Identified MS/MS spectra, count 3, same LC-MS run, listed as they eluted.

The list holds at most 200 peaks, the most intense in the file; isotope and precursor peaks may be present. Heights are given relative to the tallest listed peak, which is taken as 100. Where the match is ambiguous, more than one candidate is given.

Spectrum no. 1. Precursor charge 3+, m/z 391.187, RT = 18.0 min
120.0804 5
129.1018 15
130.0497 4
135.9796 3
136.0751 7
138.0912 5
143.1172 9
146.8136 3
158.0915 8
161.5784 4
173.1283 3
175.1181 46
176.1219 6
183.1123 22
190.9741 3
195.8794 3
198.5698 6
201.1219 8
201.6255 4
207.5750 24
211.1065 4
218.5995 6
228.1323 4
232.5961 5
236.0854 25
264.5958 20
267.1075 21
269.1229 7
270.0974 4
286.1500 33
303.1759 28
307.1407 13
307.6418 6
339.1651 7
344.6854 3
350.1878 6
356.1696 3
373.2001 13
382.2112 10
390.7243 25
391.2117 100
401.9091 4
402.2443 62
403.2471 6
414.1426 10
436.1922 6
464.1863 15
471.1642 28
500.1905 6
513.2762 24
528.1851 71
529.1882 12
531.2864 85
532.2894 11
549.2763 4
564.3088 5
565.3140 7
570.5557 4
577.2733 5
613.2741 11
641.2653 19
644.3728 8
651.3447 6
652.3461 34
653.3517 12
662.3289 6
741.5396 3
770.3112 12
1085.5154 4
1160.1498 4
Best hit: HEM[Oxidation]GGIEVQR - confident, 99%
Elemental formula: C47H78N16O17S | Backbone bonds with an ion: 8 of 9 | Measured neutral mass: 1170.539 Da
Identified fragments: 158.09 -> y1-NH3, 175.12 -> y1, 176.12 -> y1 iso1, 198.57 -> b3-H2O++, 207.58 -> b3++, 228.13 -> VQ internal, 236.09 -> b4++, 264.60 -> b5++, 267.11 -> b2, 286.15 -> y2-NH3, 303.18 -> y2, 402.24 -> y3, 403.25 -> y3 iso1, 414.14 -> b3, 464.19 -> b5-CH4SO, 471.16 -> b4, 500.19 -> a5, 513.28 -> y4-H2O, 528.19 -> b5, 529.19 -> b5 iso1, 531.29 -> y4, 532.29 -> y4 iso1, 577.27 -> b6-CH4SO, 613.27 -> a6, 641.27 -> b6, 644.37 -> y5, 770.31 -> b7

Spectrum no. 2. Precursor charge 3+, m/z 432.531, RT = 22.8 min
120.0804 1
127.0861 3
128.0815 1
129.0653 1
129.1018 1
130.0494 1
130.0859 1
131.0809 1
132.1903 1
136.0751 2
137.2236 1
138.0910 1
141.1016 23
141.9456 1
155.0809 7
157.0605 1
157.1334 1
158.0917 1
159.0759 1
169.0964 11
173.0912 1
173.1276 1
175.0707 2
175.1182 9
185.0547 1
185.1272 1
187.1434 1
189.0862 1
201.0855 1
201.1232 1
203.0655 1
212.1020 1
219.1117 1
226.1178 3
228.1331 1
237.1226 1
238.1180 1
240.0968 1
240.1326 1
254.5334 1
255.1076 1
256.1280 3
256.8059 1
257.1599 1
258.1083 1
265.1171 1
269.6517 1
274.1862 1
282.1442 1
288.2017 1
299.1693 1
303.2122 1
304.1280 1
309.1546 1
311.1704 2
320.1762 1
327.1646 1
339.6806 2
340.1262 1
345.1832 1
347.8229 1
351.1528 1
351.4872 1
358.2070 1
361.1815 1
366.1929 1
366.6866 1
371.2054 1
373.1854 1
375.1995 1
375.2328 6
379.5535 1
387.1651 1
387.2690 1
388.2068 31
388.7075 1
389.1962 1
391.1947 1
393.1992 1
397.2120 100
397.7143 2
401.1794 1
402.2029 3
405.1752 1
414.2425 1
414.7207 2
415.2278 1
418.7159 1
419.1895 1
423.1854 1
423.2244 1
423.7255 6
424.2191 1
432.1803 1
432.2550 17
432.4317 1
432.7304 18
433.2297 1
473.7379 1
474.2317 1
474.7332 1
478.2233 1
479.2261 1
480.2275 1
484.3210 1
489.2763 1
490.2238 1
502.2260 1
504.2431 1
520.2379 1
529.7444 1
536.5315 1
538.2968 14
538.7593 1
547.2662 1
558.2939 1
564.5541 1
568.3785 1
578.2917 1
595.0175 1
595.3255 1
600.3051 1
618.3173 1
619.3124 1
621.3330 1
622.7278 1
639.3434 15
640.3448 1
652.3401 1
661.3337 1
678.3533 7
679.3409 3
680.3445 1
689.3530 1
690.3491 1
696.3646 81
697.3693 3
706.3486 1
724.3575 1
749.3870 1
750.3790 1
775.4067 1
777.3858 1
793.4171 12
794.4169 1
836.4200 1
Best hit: DSEQFAEADRK - fairly confident, 90%
Elemental formula: C53H82N16O22 | Backbone bonds with an ion: 6 of 10 | Measured neutral mass: 1294.571 Da
Identified fragments: 120.08 -> imm(F), 129.10 -> y1-H2O, 130.09 -> y1-NH3, 175.07 -> a2, 185.05 -> b2-H2O, 203.07 -> b2, 303.21 -> y2, 345.18 -> y6++, 418.72 -> y7++, 473.74 -> y8-H2O++, 474.23 -> y8-NH3++, 474.73 -> y8-NH3++ iso1, 489.28 -> y4, 538.76 -> y9-NH3++, 547.27 -> y9++, 600.31 -> y5-H2O, 618.32 -> y5, 689.35 -> y6, 836.42 -> y7

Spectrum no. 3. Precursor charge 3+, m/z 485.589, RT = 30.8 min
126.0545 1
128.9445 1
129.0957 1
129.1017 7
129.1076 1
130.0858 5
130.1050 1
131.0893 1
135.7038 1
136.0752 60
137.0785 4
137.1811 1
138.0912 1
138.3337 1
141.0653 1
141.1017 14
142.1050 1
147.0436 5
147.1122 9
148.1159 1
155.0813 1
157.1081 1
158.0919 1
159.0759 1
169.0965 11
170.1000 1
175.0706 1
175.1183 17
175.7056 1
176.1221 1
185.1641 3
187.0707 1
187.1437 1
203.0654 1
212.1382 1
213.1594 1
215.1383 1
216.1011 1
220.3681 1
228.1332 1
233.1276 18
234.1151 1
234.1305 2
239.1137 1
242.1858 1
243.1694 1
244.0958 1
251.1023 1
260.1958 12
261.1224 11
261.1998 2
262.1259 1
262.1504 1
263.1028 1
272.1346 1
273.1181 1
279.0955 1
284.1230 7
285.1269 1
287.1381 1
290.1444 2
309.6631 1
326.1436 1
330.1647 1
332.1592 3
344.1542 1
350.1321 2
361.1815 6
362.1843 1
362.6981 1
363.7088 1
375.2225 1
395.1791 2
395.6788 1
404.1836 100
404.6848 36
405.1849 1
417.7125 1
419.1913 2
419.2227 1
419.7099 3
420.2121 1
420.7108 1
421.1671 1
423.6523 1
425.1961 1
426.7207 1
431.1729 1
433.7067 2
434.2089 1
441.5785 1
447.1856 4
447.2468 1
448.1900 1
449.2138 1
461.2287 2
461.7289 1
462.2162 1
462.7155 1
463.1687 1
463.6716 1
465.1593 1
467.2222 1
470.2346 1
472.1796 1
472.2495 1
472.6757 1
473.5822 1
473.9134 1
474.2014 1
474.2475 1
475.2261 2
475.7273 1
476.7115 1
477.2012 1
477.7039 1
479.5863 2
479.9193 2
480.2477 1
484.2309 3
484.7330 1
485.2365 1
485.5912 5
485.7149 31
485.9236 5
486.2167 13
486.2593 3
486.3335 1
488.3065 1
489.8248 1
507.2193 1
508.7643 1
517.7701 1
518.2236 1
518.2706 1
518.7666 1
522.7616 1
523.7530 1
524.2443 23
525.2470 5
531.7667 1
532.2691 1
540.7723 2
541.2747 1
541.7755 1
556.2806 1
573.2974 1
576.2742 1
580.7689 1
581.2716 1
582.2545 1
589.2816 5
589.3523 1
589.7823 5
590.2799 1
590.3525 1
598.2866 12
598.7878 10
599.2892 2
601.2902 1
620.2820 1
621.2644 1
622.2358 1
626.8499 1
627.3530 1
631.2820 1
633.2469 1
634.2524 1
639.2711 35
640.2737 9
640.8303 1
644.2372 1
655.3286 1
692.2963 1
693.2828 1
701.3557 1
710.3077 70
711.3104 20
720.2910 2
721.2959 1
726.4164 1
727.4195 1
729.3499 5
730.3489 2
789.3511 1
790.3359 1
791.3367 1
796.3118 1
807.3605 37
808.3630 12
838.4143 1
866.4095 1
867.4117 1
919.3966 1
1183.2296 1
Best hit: DSLREQHTLDIK - fairly confident, 90%
Elemental formula: C61H103N19O22 | Backbone bonds with an ion: 10 of 11 | Measured neutral mass: 1453.745 Da
Identified fragments: 129.10 -> y1-H2O, 130.09 -> y1-NH3, 130.11 -> y1-H2O iso1, 131.09 -> y1-NH3 iso1, 147.11 -> y1, 148.12 -> y1 iso1, 175.07 -> a2, 203.07 -> b2, 242.19 -> y2-H2O, 243.17 -> y2-NH3, 260.20 -> y2, 261.20 -> y2 iso1, 363.71 -> y6++, 375.22 -> y3, 419.22 -> y7-NH3++, 425.20 -> b7-NH3++, 433.71 -> b7++, 434.21 -> b7++ iso1, 447.25 -> y11+++, 472.25 -> b4, 475.23 -> b8-H2O++, 475.73 -> b8-H2O++ iso1, 479.59 -> p-H2O+++, 479.92 -> p-NH3+++, 485.59 -> p+++, 485.92 -> p+++ iso1, 486.26 -> p+++ iso2, 488.31 -> y4, 531.77 -> b9-H2O++, 532.27 -> b9-H2O++ iso1, 540.77 -> b9++, 541.27 -> b9++ iso1, 541.78 -> b9++ iso2, 573.30 -> a5, 589.28 -> b10-H2O++, 589.35 -> y5, 589.78 -> b10-H2O++ iso1, 590.28 -> b10-H2O++ iso2, 590.35 -> y5 iso1, 598.29 -> b10++, 598.79 -> b10++ iso1, 599.29 -> b10++ iso2, 601.29 -> b5, 626.85 -> y10++, 627.35 -> y10++ iso1, 701.36 -> a6, 726.42 -> y6, 727.42 -> y6 iso1, 729.35 -> b6, 730.35 -> b6 iso1, 838.41 -> a7, 866.41 -> b7, 867.41 -> b7 iso1

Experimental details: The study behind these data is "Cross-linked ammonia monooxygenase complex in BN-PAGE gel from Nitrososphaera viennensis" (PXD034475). The sample under study is from Nitrososphaera viennensis EN76. Protein digestion was performed with trypsin. Acquired on Q Exactive HF with HCD.